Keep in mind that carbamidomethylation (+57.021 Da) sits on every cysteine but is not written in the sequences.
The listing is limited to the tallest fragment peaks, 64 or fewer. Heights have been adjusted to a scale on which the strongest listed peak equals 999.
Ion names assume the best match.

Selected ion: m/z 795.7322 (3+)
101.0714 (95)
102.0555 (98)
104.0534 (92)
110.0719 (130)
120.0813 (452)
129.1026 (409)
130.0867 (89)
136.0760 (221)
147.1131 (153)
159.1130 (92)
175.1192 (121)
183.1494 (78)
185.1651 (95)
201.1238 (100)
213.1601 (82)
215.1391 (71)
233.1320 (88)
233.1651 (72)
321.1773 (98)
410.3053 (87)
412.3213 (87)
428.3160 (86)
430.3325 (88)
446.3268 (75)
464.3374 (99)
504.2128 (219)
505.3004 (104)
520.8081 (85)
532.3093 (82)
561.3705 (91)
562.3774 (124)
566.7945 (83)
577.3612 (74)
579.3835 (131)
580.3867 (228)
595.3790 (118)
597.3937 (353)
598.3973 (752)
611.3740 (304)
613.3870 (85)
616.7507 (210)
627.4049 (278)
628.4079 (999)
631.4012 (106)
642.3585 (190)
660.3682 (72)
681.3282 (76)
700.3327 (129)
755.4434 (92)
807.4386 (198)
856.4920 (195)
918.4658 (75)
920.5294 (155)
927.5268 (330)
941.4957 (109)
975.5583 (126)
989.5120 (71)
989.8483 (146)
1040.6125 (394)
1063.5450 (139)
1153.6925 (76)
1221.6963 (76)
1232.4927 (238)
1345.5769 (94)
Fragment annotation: 147.11: y1+ | 321.18: y3+ | 505.30: y5+ | 642.36: y6+ | 755.44: y7+ | 856.49: y8+ | 927.53: y9+ | 1040.61: y10+ | 520.81: y10++ | 1153.69: y11+ | 941.50: y17++ | 504.21: b4+ | 700.33: b6+ | 1232.49: b10+ | 616.75: b10++ | 1345.58: b11+ | 129.10: y1-H2O+ | 130.09: y1-NH3+ | 102.06: E immonium | 104.05: M immonium | 110.07: H immonium
Putative peptide: KMEDPVCENEILATLHAISSK
How sure: 99%
PTMs: only the fixed ones; Monoisotopic mass: 2384.1716 Da; Precursor mass error: +1.3 ppm; Explained intensity: 33%; Source protein: Glycine dehydrogenase (decarboxylating), mitochondrial (GLDC, P23378); Species: Homo sapiens; Stretches of unproven order: K1-D4, P5-V6, C7-E10, A17-I18

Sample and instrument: The sample is from Homo sapiens. The sample: material: kidney tissue; method: LC-MS/MS, Q Exactive HF. How were the ions fragmented? By HCD.